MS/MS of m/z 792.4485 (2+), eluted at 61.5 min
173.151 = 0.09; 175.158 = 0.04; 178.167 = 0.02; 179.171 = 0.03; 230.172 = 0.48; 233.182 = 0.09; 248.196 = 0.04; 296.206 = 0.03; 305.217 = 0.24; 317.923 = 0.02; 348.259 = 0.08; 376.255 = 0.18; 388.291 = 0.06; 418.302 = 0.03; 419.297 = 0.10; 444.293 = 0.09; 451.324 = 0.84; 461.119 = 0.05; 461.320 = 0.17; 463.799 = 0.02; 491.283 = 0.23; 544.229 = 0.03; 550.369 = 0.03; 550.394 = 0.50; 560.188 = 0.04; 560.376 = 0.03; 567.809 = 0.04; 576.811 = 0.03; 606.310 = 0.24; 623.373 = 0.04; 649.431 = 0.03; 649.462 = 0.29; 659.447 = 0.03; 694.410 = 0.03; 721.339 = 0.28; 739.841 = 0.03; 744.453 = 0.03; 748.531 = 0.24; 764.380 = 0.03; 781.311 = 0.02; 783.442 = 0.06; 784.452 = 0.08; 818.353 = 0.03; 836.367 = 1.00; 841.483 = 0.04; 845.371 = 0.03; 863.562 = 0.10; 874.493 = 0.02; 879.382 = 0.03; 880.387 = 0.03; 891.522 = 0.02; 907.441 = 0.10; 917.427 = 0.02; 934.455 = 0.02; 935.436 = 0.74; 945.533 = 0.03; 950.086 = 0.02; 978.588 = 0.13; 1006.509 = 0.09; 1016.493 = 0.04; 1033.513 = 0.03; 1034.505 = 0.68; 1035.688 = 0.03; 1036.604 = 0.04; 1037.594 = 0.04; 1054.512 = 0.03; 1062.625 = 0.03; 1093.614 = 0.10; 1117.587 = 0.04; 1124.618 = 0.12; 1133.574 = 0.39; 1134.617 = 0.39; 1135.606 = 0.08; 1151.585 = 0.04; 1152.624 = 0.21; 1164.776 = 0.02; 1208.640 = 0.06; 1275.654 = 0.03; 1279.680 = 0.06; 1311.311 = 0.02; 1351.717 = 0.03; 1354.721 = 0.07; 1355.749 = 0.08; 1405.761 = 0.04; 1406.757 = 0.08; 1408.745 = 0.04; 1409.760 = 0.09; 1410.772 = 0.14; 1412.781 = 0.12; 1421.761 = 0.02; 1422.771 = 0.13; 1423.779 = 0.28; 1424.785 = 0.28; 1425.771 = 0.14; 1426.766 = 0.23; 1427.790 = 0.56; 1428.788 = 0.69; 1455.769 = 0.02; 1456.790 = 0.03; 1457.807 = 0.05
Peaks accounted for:
mz,ion
451.324,y1
550.394,y2
649.462,y3
748.531,y4
863.562,y5
978.588,y6
1093.614,y7
1208.640,y8
376.255,b1
491.283,b2
606.310,b3
721.339,b4
836.367,b5
935.436,b6
1034.505,b7
1133.574,b8
818.353,b5-H2O
917.427,b6-H2O
1016.493,b7-H2O
348.259,a1
907.441,a6
1006.509,a7
783.442,parent-H2O++
461.119,int DDDD
305.217,tag ion
Best candidate: [TMTpro]-ADDDDVVVK[TMTpro]
Probability: 0.99
Modifications: a TMTpro tag on the N-terminus and a TMTpro tag on K9
Monoisotopic mass: 1582.8699 Da
Protein: Talin 2 (Tln2, A0A1L1SQ51)
Position in protein: 2485-2493
Residues the ladder does not order: none
Apparently also in the isolation window: [TMTpro]-RPWFAGDK[TMTpro], 2+, precursor 792.97. Ions: y3 623.373, y4 694.410, b3 744.453, y5 841.483, b4 891.522, y7 1124.618, b7 1134.617

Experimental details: Sampled organism(s): Mus musculus. Peptides were produced with trypsin as the protease. MS/MS on Orbitrap Exploris 480, fragmentation by HCD.